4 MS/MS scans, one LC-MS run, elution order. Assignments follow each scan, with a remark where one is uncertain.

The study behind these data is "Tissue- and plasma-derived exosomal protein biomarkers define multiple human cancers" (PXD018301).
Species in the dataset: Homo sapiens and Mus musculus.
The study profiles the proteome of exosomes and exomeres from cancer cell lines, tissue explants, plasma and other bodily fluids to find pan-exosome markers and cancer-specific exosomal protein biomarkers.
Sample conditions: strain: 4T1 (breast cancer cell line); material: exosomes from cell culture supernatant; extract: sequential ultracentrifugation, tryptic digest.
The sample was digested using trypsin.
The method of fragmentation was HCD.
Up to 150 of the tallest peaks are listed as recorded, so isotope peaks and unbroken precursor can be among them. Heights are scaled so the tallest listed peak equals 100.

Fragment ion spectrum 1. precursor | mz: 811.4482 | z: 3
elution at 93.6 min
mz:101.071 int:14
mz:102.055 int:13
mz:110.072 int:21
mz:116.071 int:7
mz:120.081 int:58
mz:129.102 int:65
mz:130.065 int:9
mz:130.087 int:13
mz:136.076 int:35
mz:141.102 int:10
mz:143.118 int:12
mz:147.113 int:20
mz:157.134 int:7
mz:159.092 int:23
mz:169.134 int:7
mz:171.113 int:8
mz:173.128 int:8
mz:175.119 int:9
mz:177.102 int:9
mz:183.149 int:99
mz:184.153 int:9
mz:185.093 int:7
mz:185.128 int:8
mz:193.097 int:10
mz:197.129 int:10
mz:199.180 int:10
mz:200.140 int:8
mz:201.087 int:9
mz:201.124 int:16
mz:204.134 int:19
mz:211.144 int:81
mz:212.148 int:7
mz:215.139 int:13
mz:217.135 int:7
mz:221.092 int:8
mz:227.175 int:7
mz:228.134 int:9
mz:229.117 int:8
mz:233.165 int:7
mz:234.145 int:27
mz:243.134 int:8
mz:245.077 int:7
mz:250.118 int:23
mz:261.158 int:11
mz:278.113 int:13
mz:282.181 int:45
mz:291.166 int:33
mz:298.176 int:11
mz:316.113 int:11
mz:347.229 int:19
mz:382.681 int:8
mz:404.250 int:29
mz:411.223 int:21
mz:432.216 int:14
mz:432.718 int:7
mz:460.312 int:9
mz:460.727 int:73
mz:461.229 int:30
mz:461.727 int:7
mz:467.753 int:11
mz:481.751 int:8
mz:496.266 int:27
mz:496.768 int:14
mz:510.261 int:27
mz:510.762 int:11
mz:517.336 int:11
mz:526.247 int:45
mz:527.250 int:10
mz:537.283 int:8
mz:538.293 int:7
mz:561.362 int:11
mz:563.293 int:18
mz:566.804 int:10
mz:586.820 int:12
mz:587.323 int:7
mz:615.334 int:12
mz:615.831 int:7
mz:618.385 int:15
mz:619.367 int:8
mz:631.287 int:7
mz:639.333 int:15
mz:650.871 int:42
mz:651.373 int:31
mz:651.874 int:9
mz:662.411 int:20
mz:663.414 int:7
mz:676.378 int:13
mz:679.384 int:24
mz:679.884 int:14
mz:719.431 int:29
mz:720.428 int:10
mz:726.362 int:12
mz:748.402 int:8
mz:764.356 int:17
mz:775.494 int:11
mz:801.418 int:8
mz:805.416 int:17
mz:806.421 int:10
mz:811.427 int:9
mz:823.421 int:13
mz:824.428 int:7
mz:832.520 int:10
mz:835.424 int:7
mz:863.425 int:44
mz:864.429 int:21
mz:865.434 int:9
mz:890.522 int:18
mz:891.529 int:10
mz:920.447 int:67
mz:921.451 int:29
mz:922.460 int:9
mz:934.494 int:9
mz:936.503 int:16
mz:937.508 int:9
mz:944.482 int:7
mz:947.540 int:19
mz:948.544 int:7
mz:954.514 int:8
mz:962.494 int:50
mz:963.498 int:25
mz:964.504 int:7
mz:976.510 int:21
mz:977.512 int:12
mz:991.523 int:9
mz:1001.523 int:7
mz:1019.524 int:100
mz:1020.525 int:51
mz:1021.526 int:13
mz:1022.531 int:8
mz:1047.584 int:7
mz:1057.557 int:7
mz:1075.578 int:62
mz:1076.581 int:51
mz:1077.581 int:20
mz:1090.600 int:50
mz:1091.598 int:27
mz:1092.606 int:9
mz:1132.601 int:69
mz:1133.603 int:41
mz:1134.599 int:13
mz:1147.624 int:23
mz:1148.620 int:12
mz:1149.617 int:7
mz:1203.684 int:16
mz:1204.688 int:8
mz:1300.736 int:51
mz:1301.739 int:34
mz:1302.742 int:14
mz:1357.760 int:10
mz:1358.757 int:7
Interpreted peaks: y1 +K 147.113 | y2 +S 234.145 | y3 +L 347.229 | y4 +I 460.312 | y5 +T 561.362 | y6 +T 662.411 | y7 +I 775.494 | y8 +D 890.522 | y10 +AE 1090.600 | y11 +L 1203.684 | y12 +P 1300.736 | y12++ 650.871 | b2 +VP 197.129 | b3 +T 298.176 | b5 +AH(+57.02) 563.293 | b6 +L 676.378 | b7 +E 805.416 | b8 +D 920.447 | b8++ 460.727 | b9 +V 1019.524 | b9++ 510.261 | b10 +L 1132.601 | b10++ 566.804 | b11++ +P 615.334 | y1-H2O 129.102 | y1-NH3 130.087 | a2 169.134 | a9 991.523 | internal PLA 282.181 | internal AED 316.113 | internal PLAE 411.223 | internal PLAEDI 639.333 | immonium E 102.055 | immonium H 110.072 | b8++ M+1 461.229 | b8++ M+2 461.727 | b9++ M+1 510.762 | b11++ M+1 615.831 | y12++ M+1 651.373 | y12++ M+2 651.874 | y6 M+1 663.414 | b7 M+1 806.421 | y8 M+1 891.529 | b8 M+1 921.451 | b8 M+2 922.460 | b9 M+1 1020.525 | b9 M+2 1021.526 | b9 M+3 1022.531 | y10 M+1 1091.598 | y10 M+2 1092.606 | b10 M+1 1133.603 | b10 M+2 1134.599 | y11 M+1 1204.688 | y12 M+1 1301.739 | y12 M+2 1302.742
Candidate: VPTAH(+57.02)LEDVLPLAEDITTILSK (confidence 0.65); else (+57.02)-VPTAHLEDVLPLAEDITTILSK (confidence 0.10); else something unlisted (confidence 0.25)

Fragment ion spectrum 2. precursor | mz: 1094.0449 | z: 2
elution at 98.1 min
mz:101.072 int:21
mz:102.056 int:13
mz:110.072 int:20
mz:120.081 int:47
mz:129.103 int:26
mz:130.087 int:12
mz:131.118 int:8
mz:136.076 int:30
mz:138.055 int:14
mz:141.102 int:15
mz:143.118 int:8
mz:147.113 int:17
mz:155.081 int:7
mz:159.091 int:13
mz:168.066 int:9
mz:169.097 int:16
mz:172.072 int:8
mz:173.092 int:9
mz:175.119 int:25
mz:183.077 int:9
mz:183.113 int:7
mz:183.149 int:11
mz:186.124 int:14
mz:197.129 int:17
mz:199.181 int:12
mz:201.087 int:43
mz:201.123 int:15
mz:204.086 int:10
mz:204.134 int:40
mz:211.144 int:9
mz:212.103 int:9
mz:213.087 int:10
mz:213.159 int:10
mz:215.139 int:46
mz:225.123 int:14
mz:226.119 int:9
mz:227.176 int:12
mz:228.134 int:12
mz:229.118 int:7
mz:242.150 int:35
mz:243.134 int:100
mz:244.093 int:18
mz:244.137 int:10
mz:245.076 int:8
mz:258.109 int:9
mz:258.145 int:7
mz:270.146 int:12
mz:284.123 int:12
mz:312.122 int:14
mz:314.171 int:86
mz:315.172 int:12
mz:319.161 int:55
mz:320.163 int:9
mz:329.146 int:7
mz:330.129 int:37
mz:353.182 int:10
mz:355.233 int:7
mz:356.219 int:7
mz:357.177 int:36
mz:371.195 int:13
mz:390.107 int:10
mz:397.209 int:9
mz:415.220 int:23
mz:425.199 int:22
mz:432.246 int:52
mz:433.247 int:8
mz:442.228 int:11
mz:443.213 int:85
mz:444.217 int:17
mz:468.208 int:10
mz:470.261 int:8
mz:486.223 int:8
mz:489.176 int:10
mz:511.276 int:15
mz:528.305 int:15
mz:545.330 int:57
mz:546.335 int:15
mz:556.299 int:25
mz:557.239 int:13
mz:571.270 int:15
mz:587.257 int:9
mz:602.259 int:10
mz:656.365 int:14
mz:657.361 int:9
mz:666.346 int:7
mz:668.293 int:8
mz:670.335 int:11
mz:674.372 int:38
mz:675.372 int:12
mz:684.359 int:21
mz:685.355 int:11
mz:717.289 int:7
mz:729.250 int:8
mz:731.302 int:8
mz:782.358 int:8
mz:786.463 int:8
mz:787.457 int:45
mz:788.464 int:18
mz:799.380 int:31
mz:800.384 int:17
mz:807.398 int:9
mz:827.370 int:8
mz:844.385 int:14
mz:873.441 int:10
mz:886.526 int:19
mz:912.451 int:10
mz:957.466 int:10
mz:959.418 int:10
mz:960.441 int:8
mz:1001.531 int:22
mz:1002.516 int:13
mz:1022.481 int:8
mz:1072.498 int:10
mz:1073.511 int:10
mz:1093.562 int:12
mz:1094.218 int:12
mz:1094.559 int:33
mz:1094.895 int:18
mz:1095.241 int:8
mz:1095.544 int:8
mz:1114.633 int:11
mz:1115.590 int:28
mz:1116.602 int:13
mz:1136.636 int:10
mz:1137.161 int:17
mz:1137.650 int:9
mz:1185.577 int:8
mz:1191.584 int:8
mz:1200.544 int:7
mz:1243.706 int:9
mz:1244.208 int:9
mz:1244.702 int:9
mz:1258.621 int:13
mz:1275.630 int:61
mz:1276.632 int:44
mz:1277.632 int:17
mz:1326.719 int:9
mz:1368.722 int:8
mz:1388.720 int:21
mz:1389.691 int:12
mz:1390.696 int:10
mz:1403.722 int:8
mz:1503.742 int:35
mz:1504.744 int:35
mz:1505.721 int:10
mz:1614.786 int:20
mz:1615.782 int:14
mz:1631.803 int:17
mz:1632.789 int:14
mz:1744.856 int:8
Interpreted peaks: y1 +K 147.113 | y2 +D(+57.02) 319.161 | y3 +L 432.246 | y4 +L 545.330 | y5 +E 674.372 | y6 +L 787.457 | y7 +V 886.526 | y9 +ND 1115.590 | y10 +C(+57.02) 1275.630 | y11 +I 1388.720 | y12 +D 1503.742 | y13 +Q 1631.803 | b2 +IE 243.134 | b3 +A 314.171 | b4 +E 443.213 | b5 +L 556.299 | b6 +Q 684.359 | b7 +D 799.380 | b9 +IC(+57.02) 1072.498 | y1-H2O 129.103 | y1-NH3 130.087 | y3-NH3 415.220 | y4-NH3 528.305 | y5-H2O 656.365 | y13-NH3 1614.786 | y13-H2O++ 807.398 | b2-H2O 225.123 | b4-H2O 425.199 | b6-H2O 666.346 | b7-NH3 782.358 | a2 215.139 | internal EA-CO 173.092 | internal EA-H2O 183.077 | internal LL-CO 199.181 | internal EA 201.087 | internal DI-CO 201.123 | internal VL 213.159 | internal LL 227.176 | internal DI 229.118 | internal LQ 242.150 | internal QD 244.093 | internal NDV 329.146 | internal EAE 330.129 | internal ELQ-H2O 353.182 | internal LEL 356.219 | internal LQD 357.177 | internal ELQ 371.195 | internal C(+57.02)ND 390.107 | internal AELQ 442.228 | internal LQDI 470.261 | internal ELQD 486.223 | internal C(+57.02)NDV 489.176 | immonium Q 101.072 | immonium E 102.056 | b2 M+1 244.137 | b3 M+1 315.172 | y2 M+1 320.163 | y3 M+1 433.247 | b4 M+1 444.217 | y4 M+1 546.335 | y5 M+1 675.372 | y6 M+1 788.464 | b7 M+1 800.384 | b9 M+1 1073.511 | y9 M+1 1116.602 | y10 M+1 1276.632 | y10 M+2 1277.632 | y12 M+1 1504.744 | y13-NH3 M+1 1615.782
Candidate: IEAELQDIC(+57.02)NDVLELLD(+57.02)K (confidence 0.65); else IEAELQDIC(+57.02)NDVLELLDK(+57.02) (confidence 0.05); else something unlisted (confidence 0.30)

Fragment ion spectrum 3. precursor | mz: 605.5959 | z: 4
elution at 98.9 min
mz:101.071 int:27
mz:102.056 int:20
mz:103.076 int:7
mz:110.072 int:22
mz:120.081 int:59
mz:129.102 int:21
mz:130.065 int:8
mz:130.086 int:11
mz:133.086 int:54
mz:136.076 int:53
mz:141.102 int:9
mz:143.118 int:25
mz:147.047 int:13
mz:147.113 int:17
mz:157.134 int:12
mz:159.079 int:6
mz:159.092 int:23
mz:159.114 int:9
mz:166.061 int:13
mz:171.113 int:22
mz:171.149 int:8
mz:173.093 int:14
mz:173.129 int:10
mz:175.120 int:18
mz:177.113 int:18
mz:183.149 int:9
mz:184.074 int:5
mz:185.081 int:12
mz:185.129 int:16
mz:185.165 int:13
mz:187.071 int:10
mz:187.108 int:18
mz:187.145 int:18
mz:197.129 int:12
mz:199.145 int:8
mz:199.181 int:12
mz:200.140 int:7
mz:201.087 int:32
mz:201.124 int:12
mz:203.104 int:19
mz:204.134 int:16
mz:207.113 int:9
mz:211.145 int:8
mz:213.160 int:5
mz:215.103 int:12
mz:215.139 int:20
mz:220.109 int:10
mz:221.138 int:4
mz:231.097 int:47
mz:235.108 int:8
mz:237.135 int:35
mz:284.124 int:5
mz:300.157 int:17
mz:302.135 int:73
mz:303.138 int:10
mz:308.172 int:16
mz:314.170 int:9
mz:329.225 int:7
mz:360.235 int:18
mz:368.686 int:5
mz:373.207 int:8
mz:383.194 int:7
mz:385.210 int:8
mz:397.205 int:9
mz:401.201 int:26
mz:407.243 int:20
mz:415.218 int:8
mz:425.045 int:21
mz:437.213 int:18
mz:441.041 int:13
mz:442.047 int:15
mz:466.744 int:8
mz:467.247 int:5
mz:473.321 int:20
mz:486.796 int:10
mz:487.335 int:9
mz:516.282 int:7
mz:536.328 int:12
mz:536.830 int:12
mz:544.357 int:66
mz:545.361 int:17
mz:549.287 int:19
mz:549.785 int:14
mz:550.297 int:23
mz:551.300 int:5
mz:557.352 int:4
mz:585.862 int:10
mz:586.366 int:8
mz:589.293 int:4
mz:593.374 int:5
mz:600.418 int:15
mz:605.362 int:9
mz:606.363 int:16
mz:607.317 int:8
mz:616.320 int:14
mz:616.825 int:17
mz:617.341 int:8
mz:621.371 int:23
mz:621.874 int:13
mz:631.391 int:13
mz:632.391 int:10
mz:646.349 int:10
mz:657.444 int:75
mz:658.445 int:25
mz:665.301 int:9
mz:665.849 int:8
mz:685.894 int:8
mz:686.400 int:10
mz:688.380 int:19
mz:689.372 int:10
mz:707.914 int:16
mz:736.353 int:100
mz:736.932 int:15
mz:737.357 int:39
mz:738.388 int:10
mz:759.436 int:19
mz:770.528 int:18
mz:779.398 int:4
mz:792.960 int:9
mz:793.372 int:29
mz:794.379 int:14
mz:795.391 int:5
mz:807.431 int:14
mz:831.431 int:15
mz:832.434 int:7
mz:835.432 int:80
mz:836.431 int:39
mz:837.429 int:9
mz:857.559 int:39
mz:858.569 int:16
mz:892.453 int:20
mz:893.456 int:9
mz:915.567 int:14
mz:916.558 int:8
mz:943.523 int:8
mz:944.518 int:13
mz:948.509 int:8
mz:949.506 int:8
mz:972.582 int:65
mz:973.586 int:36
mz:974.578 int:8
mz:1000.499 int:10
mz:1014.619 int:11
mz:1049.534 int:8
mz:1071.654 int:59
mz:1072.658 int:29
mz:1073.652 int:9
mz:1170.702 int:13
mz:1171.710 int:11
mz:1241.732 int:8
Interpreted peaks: -
Candidate: unknown

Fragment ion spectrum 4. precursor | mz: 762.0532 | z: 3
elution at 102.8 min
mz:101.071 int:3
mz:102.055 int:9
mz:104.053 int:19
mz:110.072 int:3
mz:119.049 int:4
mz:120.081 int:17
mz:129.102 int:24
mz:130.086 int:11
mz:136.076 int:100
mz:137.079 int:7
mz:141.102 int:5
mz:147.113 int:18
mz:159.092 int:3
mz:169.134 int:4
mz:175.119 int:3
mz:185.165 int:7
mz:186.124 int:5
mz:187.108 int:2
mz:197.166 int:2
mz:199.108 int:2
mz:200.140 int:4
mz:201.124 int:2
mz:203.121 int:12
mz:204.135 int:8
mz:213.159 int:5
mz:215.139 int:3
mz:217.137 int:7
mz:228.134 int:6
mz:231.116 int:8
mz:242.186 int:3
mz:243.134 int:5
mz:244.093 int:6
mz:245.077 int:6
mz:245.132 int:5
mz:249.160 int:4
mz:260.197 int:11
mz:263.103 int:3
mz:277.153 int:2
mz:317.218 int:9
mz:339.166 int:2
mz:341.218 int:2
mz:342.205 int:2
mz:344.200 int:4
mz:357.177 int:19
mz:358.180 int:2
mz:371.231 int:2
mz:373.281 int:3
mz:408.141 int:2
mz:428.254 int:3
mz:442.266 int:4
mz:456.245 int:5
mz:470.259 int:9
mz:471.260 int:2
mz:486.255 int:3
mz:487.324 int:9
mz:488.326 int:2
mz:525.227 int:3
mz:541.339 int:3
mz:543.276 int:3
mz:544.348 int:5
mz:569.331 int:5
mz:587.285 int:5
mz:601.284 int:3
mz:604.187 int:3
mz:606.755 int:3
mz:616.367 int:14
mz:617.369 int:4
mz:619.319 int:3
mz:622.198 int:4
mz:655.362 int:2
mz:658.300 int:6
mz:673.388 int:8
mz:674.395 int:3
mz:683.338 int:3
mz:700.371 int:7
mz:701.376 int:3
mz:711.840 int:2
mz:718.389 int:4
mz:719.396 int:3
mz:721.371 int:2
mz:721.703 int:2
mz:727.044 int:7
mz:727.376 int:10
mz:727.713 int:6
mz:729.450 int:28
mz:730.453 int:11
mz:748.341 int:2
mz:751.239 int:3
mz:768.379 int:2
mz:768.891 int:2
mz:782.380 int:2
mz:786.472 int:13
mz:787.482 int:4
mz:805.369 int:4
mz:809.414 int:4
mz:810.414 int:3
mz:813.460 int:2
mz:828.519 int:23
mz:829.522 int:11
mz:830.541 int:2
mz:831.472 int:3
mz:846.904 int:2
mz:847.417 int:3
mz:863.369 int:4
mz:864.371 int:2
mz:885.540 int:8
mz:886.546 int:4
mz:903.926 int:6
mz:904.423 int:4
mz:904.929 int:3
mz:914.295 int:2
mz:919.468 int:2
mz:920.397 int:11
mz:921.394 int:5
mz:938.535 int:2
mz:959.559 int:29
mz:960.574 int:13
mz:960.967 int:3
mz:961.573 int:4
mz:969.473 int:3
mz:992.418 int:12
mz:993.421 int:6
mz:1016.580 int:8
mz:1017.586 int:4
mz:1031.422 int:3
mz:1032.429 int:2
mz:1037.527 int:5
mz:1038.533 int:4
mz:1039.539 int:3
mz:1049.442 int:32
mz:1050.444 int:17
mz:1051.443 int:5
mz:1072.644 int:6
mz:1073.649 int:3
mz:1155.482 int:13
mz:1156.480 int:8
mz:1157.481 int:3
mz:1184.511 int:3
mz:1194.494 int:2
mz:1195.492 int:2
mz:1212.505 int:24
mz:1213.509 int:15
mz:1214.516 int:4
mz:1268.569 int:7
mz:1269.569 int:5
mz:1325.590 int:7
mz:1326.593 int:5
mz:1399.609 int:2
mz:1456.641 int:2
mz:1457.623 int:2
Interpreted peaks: y1 +K 147.113 | y2 +I 260.197 | y3 +I 373.281 | y4 +N 487.324 | y5 +E 616.367 | y6 +I 729.450 | y7 +V 828.519 | y8 +M 959.559 | y9 +I 1072.644 | b3 +K(+57.02)LE 428.254 | b4 +D 543.276 | b5 +D 658.300 | b6 +F 805.369 | b7 +D 920.397 | b8 +E 1049.442 | b8++ 525.227 | b9 +Y 1212.505 | b9++ 606.755 | b10 +I 1325.590 | b11 +M 1456.641 | y1-H2O 129.102 | y1-NH3 130.086 | y2-H2O 242.186 | b2-H2O++ 141.102 | b8-H2O 1031.422 | b9-H2O 1194.494 | a9 1184.511 | internal VI-CO 185.165 | internal NI-CO 200.140 | internal MV-CO 203.121 | internal VI 213.159 | internal LE-CO 215.139 | internal IM-CO 217.137 | internal NI 228.134 | internal MV 231.116 | internal LE 243.134 | internal EN 244.093 | internal ED 245.077 | internal IM 245.132 | internal YI-CO 249.160 | internal DF 263.103 | internal YI 277.153 | internal IEN-H2O 339.166 | internal NII 341.218 | internal VIE 342.205 | internal IMV 344.200 | internal IEN 357.177 | internal DEY 408.141 | internal VIEN 456.245 | internal IENI 470.259 | immonium E 102.055 | immonium M 104.053 | immonium F 120.081 | immonium Y 136.076 | immonium Y M+1 137.079 | internal IEN M+1 358.180 | internal IENI M+1 471.260 | y4 M+1 488.326 | y5 M+1 617.369 | y6 M+1 730.453 | y7 M+1 829.522 | b7 M+1 921.394 | b8-H2O M+1 1032.429 | b8 M+1 1050.444 | b8 M+2 1051.443 | y9 M+1 1073.649 | b9-H2O M+1 1195.492 | b9 M+1 1213.509 | b9 M+2 1214.516 | b10 M+1 1326.593
Candidate: K(+57.02)LEDDFDEYIMVIENIIK (confidence 0.20); else (+57.02)-KLEDDFDEYIMVIENIIK (confidence 0.15); else KLED(+57.02)DFDEYIMVIENIIK (confidence 0.15); else KLEDD(+57.02)FDEYIMVIENIIK (confidence 0.15); else something unlisted (confidence 0.35)